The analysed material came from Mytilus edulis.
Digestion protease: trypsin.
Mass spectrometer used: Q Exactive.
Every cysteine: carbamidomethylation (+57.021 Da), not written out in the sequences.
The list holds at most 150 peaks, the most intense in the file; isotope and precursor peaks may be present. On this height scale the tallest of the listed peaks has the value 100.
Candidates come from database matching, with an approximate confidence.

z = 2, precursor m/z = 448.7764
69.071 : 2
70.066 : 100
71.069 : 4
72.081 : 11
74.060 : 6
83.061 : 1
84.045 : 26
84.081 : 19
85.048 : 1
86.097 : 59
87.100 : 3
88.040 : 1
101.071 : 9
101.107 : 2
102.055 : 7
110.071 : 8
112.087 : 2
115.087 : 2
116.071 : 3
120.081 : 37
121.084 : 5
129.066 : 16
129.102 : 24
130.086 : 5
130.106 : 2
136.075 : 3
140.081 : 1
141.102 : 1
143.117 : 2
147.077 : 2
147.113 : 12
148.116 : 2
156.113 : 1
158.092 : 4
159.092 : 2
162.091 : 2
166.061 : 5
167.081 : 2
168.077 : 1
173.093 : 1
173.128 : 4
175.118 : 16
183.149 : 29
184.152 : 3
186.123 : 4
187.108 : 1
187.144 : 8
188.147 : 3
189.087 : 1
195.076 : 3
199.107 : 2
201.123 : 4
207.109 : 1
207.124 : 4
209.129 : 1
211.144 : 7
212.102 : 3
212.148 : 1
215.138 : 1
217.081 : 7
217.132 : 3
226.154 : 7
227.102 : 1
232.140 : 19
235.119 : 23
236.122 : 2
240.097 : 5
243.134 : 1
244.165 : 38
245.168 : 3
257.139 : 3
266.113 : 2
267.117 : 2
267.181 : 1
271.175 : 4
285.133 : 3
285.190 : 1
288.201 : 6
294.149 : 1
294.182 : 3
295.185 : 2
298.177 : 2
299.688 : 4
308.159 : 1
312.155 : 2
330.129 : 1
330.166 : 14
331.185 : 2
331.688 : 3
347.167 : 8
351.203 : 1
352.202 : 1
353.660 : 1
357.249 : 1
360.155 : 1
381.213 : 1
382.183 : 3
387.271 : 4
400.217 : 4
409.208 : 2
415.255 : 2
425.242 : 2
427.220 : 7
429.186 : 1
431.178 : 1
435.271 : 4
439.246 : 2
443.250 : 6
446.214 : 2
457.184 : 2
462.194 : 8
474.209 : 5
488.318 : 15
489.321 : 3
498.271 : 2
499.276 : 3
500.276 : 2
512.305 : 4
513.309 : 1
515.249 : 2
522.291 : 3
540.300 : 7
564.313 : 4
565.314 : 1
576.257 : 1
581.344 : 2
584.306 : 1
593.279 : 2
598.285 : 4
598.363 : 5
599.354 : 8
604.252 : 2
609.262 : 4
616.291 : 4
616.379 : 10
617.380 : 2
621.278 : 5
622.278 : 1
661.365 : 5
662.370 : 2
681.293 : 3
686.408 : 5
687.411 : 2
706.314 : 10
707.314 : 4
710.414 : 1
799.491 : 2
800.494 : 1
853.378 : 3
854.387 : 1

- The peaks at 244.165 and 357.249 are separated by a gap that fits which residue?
  They sit 113.084 apart, and that matches leucine or isoleucine (L/I) (residue mass 113.084).

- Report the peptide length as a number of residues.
  8 residues long.

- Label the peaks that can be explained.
  70.066 = imm P; 86.097 = imm L/I; 244.165 = y2; 183.149 = a2; 84.045 = imm E-18; 129.102 = y1-18; 84.081 = imm K-17; 330.166 = int LSE; 147.113 = y1; 427.220 = b4; 226.154 = y2-18; 102.055 = imm E; 540.300 = b5; 211.144 = b2; 443.250 = int LSEL; 130.086 = y1-17; 686.408 = y6; 71.069 = imm P iso1; 512.305 = a5; 184.152 = a2 iso1; 522.291 = b5-18; 245.168 = y2 iso1; 87.100 = imm L/I iso1; 101.107 = imm K; 799.491 = y7; 298.177 = b3; 130.106 = y1-18 iso1; 409.208 = b4-18; 312.155 = int LSE-18; 687.411 = y6 iso1; 148.116 = y1 iso1; 357.249 = y3; 513.309 = a5 iso1; 800.494 = y7 iso1; 85.048 = imm E-18 iso1; 212.148 = b2 iso1

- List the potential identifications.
  PLSELIPK
ID confidence: probable, 85%
Lower-ranked matches: TDLLPLPK, outside chance, 10%
Different peptides fit this precursor.
Apparently also in the isolation window: EQPHFPFDDGR, 3+, precursor 448.87. Ions: 175.118 = y1; 232.140 = y2; 347.167 = y3; 462.194 = y4; 609.262 = y5; 706.314 = y6; 853.378 = y7